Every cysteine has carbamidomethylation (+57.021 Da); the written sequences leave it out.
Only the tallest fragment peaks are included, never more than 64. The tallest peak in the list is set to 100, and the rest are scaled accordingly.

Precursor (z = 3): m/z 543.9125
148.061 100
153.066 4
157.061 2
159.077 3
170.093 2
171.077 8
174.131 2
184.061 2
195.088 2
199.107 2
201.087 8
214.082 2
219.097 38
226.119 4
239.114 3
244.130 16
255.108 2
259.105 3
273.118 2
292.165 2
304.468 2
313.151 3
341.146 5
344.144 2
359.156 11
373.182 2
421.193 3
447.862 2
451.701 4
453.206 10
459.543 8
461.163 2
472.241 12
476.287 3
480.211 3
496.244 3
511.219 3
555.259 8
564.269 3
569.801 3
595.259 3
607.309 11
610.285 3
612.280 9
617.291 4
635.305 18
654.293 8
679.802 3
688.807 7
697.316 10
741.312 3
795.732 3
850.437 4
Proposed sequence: KDDLYKDSSGNTSAE (confidence 99%)
PTMs: none
Elemental formula: C66H104N18O30
Calculated monoisotopic mass: 1628.7166 Da
Precursor mass error: -0.6 ppm
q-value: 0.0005
Precursor neutral mass: 1628.716 Da
Order taken from the database: K1-D2, K6-G10, T12-S13
Labelled peaks: y1 at 148.061 | y2 at 219.097 | b2 at 244.130 | b3 at 359.156 | b4 at 472.241 | b5 at 635.305 | b10^2 at 555.259 | b11^2 at 612.280 | y2-18 at 201.087 | b2-18 at 226.119 | b3-18 at 341.146 | b3-18^2 at 171.077 | b5-18 at 617.291 | b12-17^2 at 654.293 | b13-18^2 at 697.316 | a5 at 607.309 | int SA at 159.077 | int GNT-18 at 255.108 | int SGN at 259.105 | int GNT at 273.118 | int YK at 292.165 | int DDL at 344.144

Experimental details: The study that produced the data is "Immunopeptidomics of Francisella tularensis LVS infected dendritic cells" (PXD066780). The workflow contained no protease digestion step. The instrument was Q Exactive.